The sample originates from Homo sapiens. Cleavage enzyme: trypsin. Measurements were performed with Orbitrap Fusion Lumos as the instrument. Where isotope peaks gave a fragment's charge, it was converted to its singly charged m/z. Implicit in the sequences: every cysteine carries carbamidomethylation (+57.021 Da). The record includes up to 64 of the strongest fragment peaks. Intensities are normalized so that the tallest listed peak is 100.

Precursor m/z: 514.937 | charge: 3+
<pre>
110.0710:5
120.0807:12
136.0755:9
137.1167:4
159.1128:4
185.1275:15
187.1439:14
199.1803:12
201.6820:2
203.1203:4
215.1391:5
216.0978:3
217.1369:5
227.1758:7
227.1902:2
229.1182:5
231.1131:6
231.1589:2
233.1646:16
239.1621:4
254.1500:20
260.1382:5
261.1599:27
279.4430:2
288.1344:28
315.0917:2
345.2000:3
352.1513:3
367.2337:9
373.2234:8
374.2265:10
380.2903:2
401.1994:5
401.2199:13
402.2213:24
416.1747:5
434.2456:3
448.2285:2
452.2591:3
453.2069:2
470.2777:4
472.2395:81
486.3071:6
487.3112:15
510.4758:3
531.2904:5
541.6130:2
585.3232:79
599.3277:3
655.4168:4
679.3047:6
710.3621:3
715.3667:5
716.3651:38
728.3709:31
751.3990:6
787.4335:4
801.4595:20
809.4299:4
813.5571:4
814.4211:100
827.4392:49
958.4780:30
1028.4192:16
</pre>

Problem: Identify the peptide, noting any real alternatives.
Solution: TDK[+8.0142]VFEVMLATDR[+10.0083]
Match confidence: 99%
Other possibilities: none

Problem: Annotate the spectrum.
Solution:
472.2395 → y4
585.3232 → y5
827.4392 → b7
716.3651 → y6
728.3709 → b6
958.4780 → b8
185.1275 → y1
120.0807 → imm F
229.1182 → internal EV
401.1994 → y3
809.4299 → b7-H2O
434.2456 → b4-H2O
710.3621 → b6-H2O
599.3277 → b5
452.2591 → b4

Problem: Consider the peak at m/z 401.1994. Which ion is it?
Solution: m/z 401.1994, ion y3, the last 3 residues (TDR), charge 1+.

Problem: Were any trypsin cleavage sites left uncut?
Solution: Zero.